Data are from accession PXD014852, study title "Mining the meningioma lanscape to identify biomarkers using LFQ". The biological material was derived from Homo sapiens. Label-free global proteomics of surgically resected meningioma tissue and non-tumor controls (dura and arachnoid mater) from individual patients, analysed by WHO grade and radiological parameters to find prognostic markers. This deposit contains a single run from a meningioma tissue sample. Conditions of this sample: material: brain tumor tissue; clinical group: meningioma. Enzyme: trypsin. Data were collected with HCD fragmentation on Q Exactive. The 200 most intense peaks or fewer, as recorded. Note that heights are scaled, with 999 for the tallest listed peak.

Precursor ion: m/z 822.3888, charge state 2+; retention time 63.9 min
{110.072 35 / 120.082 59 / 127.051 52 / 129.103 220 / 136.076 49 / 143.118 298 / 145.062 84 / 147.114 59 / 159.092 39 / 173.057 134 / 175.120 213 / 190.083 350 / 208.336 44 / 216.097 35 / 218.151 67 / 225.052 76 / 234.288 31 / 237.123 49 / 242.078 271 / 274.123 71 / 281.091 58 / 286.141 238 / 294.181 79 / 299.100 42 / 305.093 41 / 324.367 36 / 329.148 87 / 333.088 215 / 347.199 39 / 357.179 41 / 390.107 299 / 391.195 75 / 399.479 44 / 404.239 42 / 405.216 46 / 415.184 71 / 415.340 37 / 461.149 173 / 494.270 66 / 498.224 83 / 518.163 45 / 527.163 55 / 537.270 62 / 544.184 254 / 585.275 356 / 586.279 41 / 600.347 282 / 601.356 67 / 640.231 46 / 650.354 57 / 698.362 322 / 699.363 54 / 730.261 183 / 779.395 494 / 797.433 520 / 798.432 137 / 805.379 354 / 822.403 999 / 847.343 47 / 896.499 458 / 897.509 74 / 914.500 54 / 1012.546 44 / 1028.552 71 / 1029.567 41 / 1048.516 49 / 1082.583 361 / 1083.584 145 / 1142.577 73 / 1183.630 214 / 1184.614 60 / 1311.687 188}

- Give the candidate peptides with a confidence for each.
  [+57.0215]-DC[+57.0215]GATWVVLGHSER
Match confidence: highly likely, 85%
Other possibilities: none of these (less likely, 15%)

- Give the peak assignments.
  797.433 → y7
896.499 → y8
1082.583 → y9
585.275 → y5
698.362 → y6
390.107 → b3
544.184 → b5-H2O
333.088 → b2
1183.630 → y10
175.120 → y1
1311.687 → y12
730.261 → b6-H2O
461.149 → b4
1083.584 → y9 M+1
798.432 → y7 M+1
173.057 → b1
145.062 → a1
391.195 → y3
897.509 → y8 M+1
699.363 → y6 M+1
847.343 → b7
586.279 → y5 M+1
305.093 → a2
159.092 → immonium W
110.072 → immonium H

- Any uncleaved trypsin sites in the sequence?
  None were missed.

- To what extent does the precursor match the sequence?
  Referenced to the computed m/z of 822.3834, the error is +6.6 ppm.